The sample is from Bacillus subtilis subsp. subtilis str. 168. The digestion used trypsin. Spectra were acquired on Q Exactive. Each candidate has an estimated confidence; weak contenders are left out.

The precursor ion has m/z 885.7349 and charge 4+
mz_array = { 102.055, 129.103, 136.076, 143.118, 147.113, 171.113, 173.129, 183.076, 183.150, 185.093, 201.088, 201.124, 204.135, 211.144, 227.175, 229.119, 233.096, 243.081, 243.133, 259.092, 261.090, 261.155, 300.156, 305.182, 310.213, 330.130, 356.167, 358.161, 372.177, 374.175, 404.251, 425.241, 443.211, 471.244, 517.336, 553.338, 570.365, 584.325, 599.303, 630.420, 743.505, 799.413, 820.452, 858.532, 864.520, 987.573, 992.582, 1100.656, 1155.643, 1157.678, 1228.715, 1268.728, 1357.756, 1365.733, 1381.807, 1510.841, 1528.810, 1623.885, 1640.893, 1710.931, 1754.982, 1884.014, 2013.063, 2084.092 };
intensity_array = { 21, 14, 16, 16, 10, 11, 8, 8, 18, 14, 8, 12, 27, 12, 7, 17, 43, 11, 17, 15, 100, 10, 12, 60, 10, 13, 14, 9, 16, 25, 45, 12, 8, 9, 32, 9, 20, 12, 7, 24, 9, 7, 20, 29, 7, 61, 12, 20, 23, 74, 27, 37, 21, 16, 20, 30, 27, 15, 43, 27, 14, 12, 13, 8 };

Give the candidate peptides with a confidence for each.
EMLPIVDKPTIQYIIEEAVEAGIEDIIIVTGK
Certainty: confident

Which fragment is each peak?
a1 102.055, y1-18 129.103, Imm-Y 136.076, internal AV-28 143.118, y1 147.113, internal AV 171.113, internal VT-28 173.129, internal EA-18 183.076, internal LP-28 183.150, internal EA 201.088, internal VT 201.124, y2 204.135, internal LP 211.144, internal II 227.175, internal VE 229.119, a2 233.096, b2-18 243.081, internal IE 243.133, internal EE 259.092, b2 261.090, internal EAV 300.156, y3 305.182, internal PIV 310.213, internal EEA 330.130, b3-18 356.167, internal IED 358.161, internal IEE 372.177, b3 374.175, y4 404.251, internal PIVD 425.241, internal IEEA 443.211, internal IEDI 471.244, y5 517.336, internal PIVDK 553.338, y6 630.420, y7 743.505, y16-17^2 820.452, y8 858.532, y9 987.573, y10 1100.656, y11 1157.678, y12 1228.715, y13 1357.756, y15-17 1510.841, b13 1528.810, b14-18 1623.885, b15 1754.982, b16 1884.014, b17 2013.063, b18 2084.092

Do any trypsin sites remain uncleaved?
None present.

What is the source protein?
UTP--glucose-1-phosphate uridylyltransferase (gtaB, Q05852), residues 28 to 59.

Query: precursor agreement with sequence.
That is an error of +0.3 ppm, since the calculated m/z is 885.7347.

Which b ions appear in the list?
b2, b3, b13, b15, b16, b17 and b18.